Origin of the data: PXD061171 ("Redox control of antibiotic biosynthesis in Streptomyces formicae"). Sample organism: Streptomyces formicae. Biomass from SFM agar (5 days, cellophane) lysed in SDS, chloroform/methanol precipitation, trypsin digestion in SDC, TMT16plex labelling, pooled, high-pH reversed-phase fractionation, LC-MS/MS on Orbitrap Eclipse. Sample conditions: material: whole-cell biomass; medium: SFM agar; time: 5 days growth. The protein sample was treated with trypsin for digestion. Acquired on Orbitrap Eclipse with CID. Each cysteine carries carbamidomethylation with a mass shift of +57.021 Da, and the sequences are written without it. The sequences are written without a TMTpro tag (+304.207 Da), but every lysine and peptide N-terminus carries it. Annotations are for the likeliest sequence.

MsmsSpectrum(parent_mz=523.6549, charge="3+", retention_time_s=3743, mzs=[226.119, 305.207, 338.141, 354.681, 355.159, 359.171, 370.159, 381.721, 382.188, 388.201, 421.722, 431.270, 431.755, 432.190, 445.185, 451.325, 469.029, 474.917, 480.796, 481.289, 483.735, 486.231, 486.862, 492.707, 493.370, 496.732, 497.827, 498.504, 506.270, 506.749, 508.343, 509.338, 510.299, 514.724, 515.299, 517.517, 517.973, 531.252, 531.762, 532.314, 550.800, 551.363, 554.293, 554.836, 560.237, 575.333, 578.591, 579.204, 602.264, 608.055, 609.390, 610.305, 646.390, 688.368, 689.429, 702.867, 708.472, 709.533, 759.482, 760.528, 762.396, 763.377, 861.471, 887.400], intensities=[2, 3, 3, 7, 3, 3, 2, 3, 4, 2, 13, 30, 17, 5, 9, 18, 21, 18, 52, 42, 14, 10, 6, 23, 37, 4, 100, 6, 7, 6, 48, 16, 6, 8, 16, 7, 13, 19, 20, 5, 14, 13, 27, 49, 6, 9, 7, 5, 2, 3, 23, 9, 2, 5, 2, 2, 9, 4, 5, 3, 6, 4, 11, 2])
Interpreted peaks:
m/z 451.325: y_1
m/z 508.343: y_2
m/z 609.390: y_3
m/z 305.207: y_3++
m/z 708.472: y_4
m/z 861.471: b_6
m/z 517.973: p-NH3+++
m/z 509.338: y_2 M+1
Putative IDs:
1) AGDTLVVTGK [90%]
Mass error: -0.1 ppm; Explained intensity: 17%; From protein: Acyl carrier protein (KY5_7991, A0A291QMS7); Protein's organism: Streptomyces formicae; Observed mass: 1567.943 Da